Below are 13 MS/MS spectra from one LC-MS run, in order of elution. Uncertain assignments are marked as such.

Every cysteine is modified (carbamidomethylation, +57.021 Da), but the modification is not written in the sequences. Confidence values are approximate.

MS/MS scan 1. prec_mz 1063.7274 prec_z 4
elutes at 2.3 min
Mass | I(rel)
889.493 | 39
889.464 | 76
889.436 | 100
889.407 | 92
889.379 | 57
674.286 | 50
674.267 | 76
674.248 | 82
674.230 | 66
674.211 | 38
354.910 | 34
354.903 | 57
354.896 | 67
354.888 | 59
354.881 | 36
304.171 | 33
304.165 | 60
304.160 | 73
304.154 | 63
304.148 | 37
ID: not identified
Neutral mass: 4250.880 Da

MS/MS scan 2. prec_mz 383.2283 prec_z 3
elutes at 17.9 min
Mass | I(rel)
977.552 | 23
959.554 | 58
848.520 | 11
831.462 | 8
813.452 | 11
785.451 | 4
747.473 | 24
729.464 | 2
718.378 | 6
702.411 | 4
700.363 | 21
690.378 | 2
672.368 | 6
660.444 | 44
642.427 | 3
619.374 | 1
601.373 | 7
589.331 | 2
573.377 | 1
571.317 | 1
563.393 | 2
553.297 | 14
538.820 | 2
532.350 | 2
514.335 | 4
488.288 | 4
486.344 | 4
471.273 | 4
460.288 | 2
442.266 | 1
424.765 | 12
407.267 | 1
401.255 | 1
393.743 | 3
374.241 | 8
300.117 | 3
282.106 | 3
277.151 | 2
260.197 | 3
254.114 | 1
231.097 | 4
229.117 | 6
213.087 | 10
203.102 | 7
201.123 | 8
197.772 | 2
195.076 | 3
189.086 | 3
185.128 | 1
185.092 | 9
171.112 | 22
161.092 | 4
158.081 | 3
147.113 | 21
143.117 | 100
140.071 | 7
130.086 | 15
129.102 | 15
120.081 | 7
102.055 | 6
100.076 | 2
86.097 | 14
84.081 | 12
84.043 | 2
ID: none found
Neutral mass: 1146.663 Da

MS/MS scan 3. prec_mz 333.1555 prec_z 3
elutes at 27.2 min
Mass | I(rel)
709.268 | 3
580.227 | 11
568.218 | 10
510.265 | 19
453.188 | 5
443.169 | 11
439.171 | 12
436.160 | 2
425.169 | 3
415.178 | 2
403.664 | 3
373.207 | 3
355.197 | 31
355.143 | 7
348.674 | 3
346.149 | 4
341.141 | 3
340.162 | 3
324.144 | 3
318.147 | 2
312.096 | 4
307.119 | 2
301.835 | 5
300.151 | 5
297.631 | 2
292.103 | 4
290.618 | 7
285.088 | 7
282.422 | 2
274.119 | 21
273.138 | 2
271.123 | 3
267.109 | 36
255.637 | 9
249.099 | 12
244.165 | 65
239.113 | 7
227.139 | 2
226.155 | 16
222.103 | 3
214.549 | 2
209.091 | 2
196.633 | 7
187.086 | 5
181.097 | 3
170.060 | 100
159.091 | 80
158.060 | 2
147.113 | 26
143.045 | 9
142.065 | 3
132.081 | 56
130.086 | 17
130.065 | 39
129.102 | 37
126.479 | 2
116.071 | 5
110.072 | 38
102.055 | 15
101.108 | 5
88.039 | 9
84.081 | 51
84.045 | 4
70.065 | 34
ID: not identified
Neutral mass: 996.445 Da

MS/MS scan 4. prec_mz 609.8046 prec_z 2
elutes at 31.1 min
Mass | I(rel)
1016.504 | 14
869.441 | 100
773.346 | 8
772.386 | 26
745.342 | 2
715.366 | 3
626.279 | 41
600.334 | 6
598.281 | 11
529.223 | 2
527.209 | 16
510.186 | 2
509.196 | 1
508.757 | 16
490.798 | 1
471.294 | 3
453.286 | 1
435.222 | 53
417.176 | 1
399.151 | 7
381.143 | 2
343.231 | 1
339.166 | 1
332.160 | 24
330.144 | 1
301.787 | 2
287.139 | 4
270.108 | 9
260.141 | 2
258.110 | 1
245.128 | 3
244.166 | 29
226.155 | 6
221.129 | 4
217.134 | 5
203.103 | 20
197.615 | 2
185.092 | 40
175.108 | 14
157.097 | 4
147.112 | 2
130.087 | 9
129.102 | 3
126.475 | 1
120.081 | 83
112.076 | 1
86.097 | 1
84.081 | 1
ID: no confident match
Neutral mass: 1217.595 Da

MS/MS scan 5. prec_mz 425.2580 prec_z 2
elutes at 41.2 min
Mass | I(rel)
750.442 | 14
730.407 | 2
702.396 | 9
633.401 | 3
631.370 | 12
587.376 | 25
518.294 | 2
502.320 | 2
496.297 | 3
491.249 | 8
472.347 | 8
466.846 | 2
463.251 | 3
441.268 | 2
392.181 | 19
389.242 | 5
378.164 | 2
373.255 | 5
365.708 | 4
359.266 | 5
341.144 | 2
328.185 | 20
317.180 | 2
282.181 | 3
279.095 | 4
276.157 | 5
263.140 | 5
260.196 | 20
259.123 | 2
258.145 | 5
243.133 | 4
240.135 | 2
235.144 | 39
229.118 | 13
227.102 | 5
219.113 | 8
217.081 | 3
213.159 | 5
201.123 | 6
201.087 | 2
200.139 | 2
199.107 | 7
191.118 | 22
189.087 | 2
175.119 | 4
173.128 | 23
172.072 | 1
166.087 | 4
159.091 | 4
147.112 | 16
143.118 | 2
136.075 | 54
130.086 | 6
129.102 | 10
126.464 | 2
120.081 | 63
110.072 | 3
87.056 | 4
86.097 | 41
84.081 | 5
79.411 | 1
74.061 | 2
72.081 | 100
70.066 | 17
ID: not identified
Neutral mass: 848.501 Da

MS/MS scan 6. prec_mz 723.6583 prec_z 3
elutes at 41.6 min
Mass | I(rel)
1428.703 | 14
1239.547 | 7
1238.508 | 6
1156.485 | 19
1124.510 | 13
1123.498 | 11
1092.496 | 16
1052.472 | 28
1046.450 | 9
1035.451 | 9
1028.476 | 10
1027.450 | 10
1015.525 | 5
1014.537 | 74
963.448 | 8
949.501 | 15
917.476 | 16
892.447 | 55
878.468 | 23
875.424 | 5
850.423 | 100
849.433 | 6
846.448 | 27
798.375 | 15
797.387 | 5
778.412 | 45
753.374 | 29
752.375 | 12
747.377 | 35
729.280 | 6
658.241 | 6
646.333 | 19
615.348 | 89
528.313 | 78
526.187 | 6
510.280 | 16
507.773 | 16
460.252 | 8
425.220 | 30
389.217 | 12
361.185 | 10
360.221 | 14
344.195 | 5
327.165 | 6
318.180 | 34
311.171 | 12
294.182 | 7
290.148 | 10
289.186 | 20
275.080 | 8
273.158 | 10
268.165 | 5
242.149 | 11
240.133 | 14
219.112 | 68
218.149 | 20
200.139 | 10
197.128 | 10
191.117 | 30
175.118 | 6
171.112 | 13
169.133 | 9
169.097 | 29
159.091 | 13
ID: not identified
Neutral mass: 2167.953 Da

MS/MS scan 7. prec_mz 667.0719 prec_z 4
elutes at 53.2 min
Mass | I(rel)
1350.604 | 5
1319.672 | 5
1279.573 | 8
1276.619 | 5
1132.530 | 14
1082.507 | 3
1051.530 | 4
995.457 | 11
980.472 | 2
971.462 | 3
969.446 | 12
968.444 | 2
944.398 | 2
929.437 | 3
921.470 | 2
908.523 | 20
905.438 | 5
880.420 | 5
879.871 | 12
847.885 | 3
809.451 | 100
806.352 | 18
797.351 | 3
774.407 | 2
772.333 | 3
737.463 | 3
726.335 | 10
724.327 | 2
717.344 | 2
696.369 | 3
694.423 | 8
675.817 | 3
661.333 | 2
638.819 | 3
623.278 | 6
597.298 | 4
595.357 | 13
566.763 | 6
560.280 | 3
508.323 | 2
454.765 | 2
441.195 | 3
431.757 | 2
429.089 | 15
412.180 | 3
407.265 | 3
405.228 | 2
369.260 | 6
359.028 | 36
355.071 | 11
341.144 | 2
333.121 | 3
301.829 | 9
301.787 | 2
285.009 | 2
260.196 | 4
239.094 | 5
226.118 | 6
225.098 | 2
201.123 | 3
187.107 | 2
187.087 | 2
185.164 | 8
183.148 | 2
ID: no confident match
Neutral mass: 2664.258 Da
Several fragments fit a peptide of similar m/z: LVRPEVDVM[Oxidation]CTAFHDNEETFLK, charge 4, m/z 667.32; its peaks: y2 260.196, b3 369.260, y3 407.265, b5 595.357, b6 694.423, b7 809.451, b8 908.523, y9 1132.530

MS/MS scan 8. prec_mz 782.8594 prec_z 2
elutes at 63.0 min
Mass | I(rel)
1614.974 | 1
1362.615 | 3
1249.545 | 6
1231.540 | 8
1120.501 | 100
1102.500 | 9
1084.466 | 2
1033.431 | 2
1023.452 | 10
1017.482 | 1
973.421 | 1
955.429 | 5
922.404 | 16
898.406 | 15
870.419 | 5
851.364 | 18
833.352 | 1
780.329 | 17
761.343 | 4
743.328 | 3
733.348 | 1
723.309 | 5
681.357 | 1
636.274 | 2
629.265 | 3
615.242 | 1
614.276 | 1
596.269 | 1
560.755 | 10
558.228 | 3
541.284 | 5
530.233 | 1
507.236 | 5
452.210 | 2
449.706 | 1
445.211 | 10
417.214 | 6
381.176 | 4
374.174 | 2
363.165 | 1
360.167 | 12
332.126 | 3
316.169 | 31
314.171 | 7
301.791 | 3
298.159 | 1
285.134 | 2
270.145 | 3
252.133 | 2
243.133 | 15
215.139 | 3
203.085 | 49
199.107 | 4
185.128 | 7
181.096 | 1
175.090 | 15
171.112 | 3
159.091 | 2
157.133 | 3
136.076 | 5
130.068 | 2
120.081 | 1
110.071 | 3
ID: unidentified
Neutral mass: 1563.704 Da

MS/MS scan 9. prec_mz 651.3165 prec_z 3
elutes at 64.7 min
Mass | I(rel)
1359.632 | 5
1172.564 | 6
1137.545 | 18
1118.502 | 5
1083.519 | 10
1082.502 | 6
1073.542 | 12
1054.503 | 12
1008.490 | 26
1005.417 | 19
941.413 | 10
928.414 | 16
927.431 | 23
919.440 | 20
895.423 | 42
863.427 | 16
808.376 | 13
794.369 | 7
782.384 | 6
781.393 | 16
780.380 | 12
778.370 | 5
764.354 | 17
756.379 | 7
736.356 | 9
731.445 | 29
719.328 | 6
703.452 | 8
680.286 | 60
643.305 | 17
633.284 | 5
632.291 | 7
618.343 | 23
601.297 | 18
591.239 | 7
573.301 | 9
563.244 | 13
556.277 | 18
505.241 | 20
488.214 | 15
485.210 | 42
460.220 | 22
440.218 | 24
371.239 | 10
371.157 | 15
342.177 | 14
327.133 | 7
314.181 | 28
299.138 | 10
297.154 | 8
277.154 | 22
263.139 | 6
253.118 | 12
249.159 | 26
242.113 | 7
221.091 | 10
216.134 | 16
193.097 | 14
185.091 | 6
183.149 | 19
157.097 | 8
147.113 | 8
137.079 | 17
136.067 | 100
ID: no peptide assigned
Neutral mass: 1950.928 Da

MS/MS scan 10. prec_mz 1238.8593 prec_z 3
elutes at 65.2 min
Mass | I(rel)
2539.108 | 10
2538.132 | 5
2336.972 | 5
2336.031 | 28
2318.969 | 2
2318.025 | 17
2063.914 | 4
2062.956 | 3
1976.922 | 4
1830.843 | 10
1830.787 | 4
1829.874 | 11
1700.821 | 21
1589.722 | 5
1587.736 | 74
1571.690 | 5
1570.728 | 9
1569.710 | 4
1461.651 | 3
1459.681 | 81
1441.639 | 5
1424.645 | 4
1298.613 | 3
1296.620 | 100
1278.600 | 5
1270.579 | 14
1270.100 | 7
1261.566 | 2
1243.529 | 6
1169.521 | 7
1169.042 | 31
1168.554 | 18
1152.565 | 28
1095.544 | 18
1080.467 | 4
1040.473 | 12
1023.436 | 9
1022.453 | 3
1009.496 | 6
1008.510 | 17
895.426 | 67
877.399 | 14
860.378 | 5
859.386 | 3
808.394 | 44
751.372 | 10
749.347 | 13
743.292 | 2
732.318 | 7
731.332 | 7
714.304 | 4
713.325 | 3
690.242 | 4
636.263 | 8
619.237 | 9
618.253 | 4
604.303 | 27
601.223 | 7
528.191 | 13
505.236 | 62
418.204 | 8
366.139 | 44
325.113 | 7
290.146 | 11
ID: unidentified
Neutral mass: 3713.556 Da

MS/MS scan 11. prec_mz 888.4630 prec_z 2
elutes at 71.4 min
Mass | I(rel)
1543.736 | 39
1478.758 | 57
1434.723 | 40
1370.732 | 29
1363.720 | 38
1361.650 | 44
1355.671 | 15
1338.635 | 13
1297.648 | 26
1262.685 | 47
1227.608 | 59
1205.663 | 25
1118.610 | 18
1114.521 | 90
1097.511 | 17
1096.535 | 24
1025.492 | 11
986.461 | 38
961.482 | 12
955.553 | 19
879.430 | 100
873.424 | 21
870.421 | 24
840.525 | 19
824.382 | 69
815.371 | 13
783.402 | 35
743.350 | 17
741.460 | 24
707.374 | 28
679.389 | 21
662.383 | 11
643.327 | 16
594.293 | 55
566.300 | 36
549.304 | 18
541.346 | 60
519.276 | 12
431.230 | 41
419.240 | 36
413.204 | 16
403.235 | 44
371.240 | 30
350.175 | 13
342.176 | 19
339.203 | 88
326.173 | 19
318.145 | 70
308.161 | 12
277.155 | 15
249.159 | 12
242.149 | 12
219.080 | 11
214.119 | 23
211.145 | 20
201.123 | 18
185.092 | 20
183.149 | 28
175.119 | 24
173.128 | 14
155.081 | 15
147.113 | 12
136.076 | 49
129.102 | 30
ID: unknown
Neutral mass: 1774.911 Da

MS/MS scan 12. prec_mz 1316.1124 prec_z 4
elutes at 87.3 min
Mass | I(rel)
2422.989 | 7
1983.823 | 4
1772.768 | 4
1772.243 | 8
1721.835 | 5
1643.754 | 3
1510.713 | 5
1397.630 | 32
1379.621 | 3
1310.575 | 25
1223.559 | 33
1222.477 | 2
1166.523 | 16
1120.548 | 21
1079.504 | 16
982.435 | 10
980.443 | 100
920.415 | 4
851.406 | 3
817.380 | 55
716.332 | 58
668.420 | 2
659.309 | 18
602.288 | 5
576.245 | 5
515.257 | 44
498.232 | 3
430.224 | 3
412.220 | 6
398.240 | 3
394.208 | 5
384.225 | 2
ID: unassigned
Neutral mass: 5260.420 Da

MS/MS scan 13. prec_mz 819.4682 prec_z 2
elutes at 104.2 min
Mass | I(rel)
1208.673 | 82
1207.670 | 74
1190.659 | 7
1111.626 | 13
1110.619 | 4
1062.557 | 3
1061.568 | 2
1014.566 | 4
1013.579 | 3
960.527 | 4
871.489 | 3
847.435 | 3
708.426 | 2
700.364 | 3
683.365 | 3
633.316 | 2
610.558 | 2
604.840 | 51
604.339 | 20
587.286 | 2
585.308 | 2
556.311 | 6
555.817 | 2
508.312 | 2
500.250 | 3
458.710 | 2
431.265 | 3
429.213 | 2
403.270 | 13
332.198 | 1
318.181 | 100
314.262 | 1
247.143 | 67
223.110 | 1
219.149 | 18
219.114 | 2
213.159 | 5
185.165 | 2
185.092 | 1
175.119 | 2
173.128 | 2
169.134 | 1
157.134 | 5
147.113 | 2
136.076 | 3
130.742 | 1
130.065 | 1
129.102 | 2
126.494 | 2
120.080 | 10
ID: no peptide assigned
Neutral mass: 1636.922 Da

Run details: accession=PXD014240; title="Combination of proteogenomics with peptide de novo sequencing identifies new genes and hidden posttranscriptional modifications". Species sampled: Sordaria macrospora. Sample details: strain: R19027 (wild type); genotype: wild type; genome: PRJNA391581; material: mycelium; time: 7 days; medium: BMM liquid medium; method: trypsin digestion, pH 8. Enzyme used for proteolysis: trypsin.